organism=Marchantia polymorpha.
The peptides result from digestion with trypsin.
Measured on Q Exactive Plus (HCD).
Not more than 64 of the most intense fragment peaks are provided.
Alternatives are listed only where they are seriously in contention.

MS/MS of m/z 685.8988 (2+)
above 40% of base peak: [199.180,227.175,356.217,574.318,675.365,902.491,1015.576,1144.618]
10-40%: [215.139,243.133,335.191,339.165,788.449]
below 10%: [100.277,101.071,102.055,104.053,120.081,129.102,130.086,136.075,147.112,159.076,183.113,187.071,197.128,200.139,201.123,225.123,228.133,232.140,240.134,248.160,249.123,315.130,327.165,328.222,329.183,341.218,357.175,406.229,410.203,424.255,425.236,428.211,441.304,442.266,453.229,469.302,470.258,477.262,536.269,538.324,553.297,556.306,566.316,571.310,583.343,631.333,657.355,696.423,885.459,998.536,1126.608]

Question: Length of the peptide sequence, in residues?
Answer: Its length is 13 residues.

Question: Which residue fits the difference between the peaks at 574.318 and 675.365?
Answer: Gap of 101.047 observed, consistent with residue mass 101.048 for threonine (T).

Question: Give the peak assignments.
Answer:
y1 +K	147.112
y2 +T	248.160
y3 +S	335.191
y4 +A	406.229
y5 +A	477.262
y6 +P	574.318
y7 +T	675.365
y8 +L	788.449
y9 +N	902.491
y10 +L	1015.576
y11 +E	1144.618
b2 +LL	227.175
b3 +E	356.217
b4 +L	469.302
b5 +N	583.343
b6 +L	696.423
y1-18	129.102
y1-17	130.086
y6-18	556.306
y7-18	657.355
y7-18^2	329.183
y9-17	885.459
y11-18	1126.608
b5-17	566.316
a2	199.180
a3	328.222
a4	441.304
AS internal	159.076
LT-18 internal	197.128
LN-28 internal	200.139
LT internal	215.139
LE-18 internal	225.123
LN internal	228.133
PAA internal	240.134
LE internal	243.133
PAAS internal	327.165
ELN-18 internal	339.165
LNL internal	341.218
ELN internal	357.175
PAAST internal	428.211
LNLT internal	442.266
LELN internal	470.258
immonium E	102.055

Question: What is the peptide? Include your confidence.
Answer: {"LLELNLTPAASTK": "99%"}

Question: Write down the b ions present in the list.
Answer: b2, b3, b4, b5 and b6.